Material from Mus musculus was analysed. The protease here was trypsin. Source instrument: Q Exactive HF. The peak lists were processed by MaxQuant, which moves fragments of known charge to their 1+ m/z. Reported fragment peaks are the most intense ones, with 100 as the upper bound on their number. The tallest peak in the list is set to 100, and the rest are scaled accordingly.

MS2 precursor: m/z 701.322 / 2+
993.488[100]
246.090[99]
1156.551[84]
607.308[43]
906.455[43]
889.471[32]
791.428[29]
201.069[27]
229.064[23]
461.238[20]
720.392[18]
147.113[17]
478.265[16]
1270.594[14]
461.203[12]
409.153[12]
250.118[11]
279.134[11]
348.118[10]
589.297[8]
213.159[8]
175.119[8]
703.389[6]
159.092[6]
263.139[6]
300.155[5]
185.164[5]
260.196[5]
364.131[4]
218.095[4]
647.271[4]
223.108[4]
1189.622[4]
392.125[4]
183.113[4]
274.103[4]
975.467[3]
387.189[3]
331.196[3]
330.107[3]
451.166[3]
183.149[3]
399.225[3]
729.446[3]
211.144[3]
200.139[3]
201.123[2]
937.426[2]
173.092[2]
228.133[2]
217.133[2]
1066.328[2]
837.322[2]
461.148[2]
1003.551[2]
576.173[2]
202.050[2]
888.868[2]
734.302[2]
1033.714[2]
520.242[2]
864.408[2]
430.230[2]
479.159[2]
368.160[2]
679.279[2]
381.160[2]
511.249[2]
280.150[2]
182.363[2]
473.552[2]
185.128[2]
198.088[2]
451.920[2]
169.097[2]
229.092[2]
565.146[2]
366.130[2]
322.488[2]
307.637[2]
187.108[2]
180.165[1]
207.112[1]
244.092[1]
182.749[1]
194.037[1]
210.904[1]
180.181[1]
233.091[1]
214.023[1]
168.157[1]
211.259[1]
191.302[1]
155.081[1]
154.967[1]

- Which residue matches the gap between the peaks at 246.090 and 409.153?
  A residue mass of 163.063, that of tyrosine (Y), matches the observed gap of 163.063.

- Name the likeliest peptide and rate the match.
  1) MNYSDAIEW(diox)LK (probable, 90%)

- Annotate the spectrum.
  147.113 is y1, 260.196 is y2, 478.265 is y3, 607.308 is y4, 720.392 is y5, 791.428 is y6, 906.455 is y7, 993.488 is y8, 1156.551 is y9, 1270.594 is y10, 246.090 is b2, 409.153 is b3, 461.238 is y3-NH3, 589.297 is y4-H2O, 229.064 is b2-NH3, 392.125 is b3-NH3, 479.159 is b4-NH3, 218.095 is a2, 381.160 is a3, 185.128 is internal-AI, 274.103 is internal-SDA, 300.155 is internal-DAI, 330.107 is internal-EW(diox)-H2O, 348.118 is internal-EW(diox), 366.130 is internal-YSD, 387.189 is internal-SDAI, 461.203 is internal-IEW(diox), 159.092 is W immonium

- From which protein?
  Asparagine--tRNA ligase, cytoplasmic (Nars1, Q8BP47), residues 402 to 412.

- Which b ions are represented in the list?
  b2 and b3.